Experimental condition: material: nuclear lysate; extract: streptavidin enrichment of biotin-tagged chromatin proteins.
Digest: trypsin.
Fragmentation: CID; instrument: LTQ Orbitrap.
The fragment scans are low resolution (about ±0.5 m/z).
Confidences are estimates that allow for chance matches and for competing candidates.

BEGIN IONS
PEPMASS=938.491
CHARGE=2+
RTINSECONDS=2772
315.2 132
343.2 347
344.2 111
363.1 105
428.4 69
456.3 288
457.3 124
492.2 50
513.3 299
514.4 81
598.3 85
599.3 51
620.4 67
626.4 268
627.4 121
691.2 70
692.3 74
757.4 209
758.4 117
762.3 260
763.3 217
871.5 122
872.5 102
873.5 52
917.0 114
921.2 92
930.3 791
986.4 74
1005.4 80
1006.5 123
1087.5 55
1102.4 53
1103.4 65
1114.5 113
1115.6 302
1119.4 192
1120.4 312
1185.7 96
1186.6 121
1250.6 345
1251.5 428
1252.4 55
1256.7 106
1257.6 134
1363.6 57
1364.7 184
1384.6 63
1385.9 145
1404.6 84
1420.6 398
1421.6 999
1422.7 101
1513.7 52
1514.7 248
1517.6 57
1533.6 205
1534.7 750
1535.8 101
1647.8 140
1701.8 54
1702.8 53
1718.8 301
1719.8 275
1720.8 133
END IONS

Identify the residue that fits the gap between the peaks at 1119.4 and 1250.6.
Difference 131.2, in line with methionine (M) (residue mass 131.0).

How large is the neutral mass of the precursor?
Computed: 1874.967 Da. Method: (m/z − 1.00728) × 2.

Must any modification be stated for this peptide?
Yes. To be listed: a TMT 6/10/11-plex tag on the N-terminus.

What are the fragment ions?
930.3 precursor-NH3(2+), 1420.6 y_13, 343.2 b_1, 1250.6 y_11, 513.3 b_3, 456.3 b_2, 626.4 b_4, 762.3 y_7, 757.4 b_5, 1533.6 y_14, 1119.4 y_10, 315.2 a_1, 871.5 b_6, 627.4 b_4+i, 758.4 b_5+i, 1114.5 b_8, 1256.7 b_10, 363.1 y_3, 1185.7 b_9, 598.3 a_4, 514.4 b_3+i, 1005.4 y_9, 691.2 y_6, 428.4 a_2, 620.4 y_5, 1384.6 b_11, 1363.6 y_12, 1701.8 b_14, 1702.8 b_14+i, 1102.4 y_10-NH3, 1513.7 b_12, 492.2 y_4

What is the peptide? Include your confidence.
[TMT6plex]-LIGLMNNEAAQESTR
Estimated probability: 99%
Lower-ranked matches: none

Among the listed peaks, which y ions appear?
y3, y4, y5, y6, y7, y9, y10, y11, y12, y13 and y14.

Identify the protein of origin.
Serine/threonine-protein kinase VRK2 (VRK2, Q86Y07), residues 384 to 398.

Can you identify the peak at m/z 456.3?
m/z 456.3 represents b_2, namely the first 2 residues (LI), charge 1+.

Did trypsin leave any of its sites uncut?
None.